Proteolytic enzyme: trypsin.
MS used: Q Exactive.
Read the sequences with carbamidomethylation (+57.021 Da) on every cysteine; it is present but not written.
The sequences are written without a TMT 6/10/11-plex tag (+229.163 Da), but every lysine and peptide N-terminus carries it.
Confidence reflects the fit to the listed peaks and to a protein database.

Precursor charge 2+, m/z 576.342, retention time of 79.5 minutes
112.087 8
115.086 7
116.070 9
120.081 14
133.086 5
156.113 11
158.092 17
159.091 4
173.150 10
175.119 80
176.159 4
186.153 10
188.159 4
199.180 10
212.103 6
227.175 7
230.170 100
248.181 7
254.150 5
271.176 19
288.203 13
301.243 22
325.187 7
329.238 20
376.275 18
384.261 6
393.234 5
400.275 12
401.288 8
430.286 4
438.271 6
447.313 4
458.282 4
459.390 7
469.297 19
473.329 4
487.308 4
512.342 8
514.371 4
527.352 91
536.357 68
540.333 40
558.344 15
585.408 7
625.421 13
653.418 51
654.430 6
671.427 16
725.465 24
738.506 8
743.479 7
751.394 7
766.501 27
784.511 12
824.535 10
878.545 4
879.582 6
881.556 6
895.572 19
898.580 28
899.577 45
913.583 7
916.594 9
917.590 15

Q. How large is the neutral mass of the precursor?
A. 1150.669 Da, from (m/z − 1.00728) × 2.

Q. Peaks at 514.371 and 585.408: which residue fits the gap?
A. Gap of 71.037 observed, consistent with residue mass 71.037 for alanine (A).

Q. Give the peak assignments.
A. 230.170: tag ion, 527.352: p-H3PO4++, 175.119: y1, 653.418: b5-H3PO4, 540.333: b4-H3PO4, 766.501: b6-H3PO4, 469.297: b3-H3PO4, 271.176: y2-NH3, 158.092: y1-NH3, 288.203: y2, 400.275: b2, 112.087: immonium R-NH3, 401.288: y3, 585.408: y5, 751.394: b5, 654.430: y6-H3PO4, 384.261: y3-NH3, 879.582: b7-H3PO4, 514.371: y4

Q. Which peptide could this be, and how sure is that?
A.
  LGS[Phospho]ALLIR (near certain)

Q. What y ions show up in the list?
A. y1, y2, y3, y4 and y5.

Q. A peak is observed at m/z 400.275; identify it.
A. The peak at m/z 400.275 is the ion b2, which here means the first 2 residues (LG), charge 1+.